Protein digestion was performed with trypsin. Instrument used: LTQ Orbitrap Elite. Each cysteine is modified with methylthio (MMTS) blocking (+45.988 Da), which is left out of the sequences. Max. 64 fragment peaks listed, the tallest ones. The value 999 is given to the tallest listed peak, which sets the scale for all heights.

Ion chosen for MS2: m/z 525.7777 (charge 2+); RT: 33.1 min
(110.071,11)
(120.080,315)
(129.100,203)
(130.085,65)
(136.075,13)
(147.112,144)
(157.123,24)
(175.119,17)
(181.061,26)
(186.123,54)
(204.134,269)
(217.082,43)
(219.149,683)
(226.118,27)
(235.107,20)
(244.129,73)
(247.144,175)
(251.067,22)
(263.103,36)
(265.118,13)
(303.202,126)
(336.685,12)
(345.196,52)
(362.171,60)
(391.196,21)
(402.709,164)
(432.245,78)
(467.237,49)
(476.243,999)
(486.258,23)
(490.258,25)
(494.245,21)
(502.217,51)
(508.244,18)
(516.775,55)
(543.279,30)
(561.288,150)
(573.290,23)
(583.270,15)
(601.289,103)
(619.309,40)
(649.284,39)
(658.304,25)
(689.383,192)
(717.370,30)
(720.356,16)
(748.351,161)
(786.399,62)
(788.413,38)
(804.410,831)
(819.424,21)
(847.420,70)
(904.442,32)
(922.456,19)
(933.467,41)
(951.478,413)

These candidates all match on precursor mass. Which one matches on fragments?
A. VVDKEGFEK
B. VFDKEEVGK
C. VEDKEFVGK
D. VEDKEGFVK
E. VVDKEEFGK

B

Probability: 99%
Fragment ions: y8++ (476.243), y7 (804.410), a2 (219.149), y8 (951.478), imm(F) (120.080), y2 (204.134), y6 (689.383), b2 (247.144), y7++ (402.709), b6 (748.351), y5 (561.288), y1 (147.112), y3 (303.202), y4 (432.245), internal DK (244.129), b7 (847.420), y1-NH3 (130.085), y7-H2O (786.399), b3 (362.171), parent-H2O++ (516.775), y2-H2O (186.123), y6++ (345.196), internal DKEE (502.217), y8-H2O++ (467.237), y8-H2O (933.467), b5 (619.309), internal FD (263.103), b8 (904.442), y5-H2O (543.279), internal KEEV (486.258), a7 (819.424), internal FDK (391.196), internal FD-CO (235.107), a6 (720.356), y6-NH3++ (336.685)